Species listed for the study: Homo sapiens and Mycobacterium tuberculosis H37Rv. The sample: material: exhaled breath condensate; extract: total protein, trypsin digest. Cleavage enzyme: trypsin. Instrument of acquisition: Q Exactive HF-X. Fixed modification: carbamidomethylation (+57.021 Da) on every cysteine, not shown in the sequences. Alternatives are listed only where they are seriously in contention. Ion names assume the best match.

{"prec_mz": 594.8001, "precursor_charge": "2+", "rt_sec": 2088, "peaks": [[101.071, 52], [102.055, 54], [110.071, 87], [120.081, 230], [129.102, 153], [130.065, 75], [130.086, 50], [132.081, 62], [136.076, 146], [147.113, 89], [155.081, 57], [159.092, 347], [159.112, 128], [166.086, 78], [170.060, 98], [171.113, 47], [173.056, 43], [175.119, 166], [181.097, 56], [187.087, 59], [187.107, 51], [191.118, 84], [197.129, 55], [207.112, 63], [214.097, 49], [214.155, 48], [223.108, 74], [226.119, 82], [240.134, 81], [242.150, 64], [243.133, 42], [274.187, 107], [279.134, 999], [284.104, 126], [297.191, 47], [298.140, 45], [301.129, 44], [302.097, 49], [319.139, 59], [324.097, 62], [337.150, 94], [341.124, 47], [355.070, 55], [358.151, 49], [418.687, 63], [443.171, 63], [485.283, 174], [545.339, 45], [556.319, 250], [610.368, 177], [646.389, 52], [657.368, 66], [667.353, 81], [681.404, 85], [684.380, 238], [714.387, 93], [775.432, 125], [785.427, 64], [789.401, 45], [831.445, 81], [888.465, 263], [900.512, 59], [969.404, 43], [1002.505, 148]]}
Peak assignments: 101.071 -> immonium Q, 120.081 -> immonium F, 159.092 -> immonium W, 175.119 -> y1, 274.187 -> y2, 284.104 -> b2-NH3, 301.129 -> b2, 319.139 -> int(NGF), 341.124 -> b3-NH3, 358.151 -> b3, 485.283 -> y5, 556.319 -> y6, 667.353 -> y7-NH3, 684.380 -> y7, 831.445 -> y8, 888.465 -> y9, 1002.505 -> y10
Top hit: WNGFQAGGPVR
ID confidence: 99%
Mods: none
Molecular formula: C54H77N17O14
Mass error: +1.7 ppm
Bonds covered: 8 of 10
Protein: Mce-family protein Mce1B (mce1B, O07414)
Position in protein: 321-331
Organism: Mycobacterium tuberculosis
Residues whose order the peaks leave open: G7-P9